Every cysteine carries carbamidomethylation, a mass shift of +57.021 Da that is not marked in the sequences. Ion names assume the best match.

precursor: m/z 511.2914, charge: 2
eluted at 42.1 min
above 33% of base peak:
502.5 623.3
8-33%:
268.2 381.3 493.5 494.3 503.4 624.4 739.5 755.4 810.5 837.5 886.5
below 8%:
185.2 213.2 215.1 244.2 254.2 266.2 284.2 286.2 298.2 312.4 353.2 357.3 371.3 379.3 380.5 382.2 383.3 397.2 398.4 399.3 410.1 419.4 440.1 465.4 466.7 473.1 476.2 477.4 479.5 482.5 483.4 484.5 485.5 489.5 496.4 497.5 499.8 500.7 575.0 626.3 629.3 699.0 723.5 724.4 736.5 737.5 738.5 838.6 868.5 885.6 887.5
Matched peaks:
397.2 y3 +NQK[Label:13C(6)15N(2)]
623.3 y5 +PE
736.5 y6 +I
837.5 y7 +T
419.4 y7++
185.2 b2 +AL
286.2 b3 +T
399.3 b4 +I
739.5 b7 +PEN
266.2 y2-NH3
379.3 y3-H2O
268.2 b3-H2O
381.3 b4-H2O
371.3 a4
502.5 precursor-H2O++
382.2 b4-H2O 13C
624.4 y5 13C
838.6 y7 13C
What it could be:
- ALTIPENQK[Label:13C(6)15N(2)] (prob. 0.99)
Chemical formula: C38[13C]6H76N10[15N]2O15
Mass error: -1.2 ppm
Matched intensity: 58%
Bonds covered: 5 of 8
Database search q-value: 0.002
Protein: Aminotransferase (NWMN_2460, A0A0H3KF73)
Protein's organism: Staphylococcus aureus
Order taken from the database: A1-L2, P5-E6, Q8-K9

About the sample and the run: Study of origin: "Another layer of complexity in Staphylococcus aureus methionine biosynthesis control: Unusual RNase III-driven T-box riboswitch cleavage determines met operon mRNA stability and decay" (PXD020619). Species of origin: Staphylococcus aureus subsp. aureus str. Newman. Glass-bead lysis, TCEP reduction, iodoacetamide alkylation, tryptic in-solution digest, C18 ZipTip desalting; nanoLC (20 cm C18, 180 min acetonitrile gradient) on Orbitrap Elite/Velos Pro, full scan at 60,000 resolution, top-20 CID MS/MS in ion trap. Proteolysis was carried out with trypsin. MS/MS fragmentation: CID. Fragment m/z values are accurate only to about 0.5.